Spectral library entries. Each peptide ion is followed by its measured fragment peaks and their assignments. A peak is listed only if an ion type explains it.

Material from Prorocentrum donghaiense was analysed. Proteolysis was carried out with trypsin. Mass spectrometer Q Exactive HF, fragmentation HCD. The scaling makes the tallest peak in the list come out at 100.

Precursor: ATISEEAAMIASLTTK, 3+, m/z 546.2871
102.055;8[imm(E)] 104.053;72[imm(M)] 129.102;27[y1-H2O] 130.086;15[y1-NH3] 145.096;27[a2] 147.112;27[y1] 157.132;4[IA-CO internal] 173.092;24[b2] 173.128;7[IS-CO internal] 183.113;7[IS-H2O internal]
185.128;4[IA internal] 189.086;16[SE-CO internal] 201.123;23[IS internal] 203.084;5[AM internal] 217.081;22[SE internal] 217.136;22[MI-CO internal] 230.148;6[y2-H2O] 245.132;5[MI internal] 248.159;22[y2] 268.164;15[b3-H2O]
272.122;5[EAA internal] 312.118;5[EEA-H2O internal] 330.129;6[EEA internal] 346.122;7[SEE internal] 349.208;34[y3] 417.163;5[SEEA internal] 462.292;9[y4] 531.314;5[y5-H2O] 549.322;37[y5] 602.354;5[y6-H2O]
613.274;8[b6-H2O] 620.359;100[y6] 684.314;18[b7-H2O] 702.326;6[b7] 733.443;49[y7] 755.351;16[b8-H2O] 773.356;6[b8] 864.486;16[y8] 935.520;7[y9]
Conf.: secure, 99%

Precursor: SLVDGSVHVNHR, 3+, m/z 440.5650
110.071;20[imm(H)] 158.092;5[y1-NH3] 169.097;5[SV-H2O internal] 173.128;100[a2] 175.119;28[y1] 185.165;21[LV-CO internal] 187.108;4[SV internal] 201.123;22[b2] 213.159;5[LV internal] 215.102;5[VD internal]
226.119;4[GSV-H2O internal] 242.076;3[DGS-H2O internal] 244.130;5[GSV internal] 260.087;5[DGS internal] 312.177;4[y2] 331.677;9[y5²⁺] 359.157;3[VDGS internal] 426.220;13[y3] 453.239;7[y8²⁺] 510.752;8[y9²⁺]
525.288;17[y4] 560.284;5[y10²⁺] 662.347;22[y5] 761.418;4[y6] 905.464;4[y8]
Conf.: secure, 99%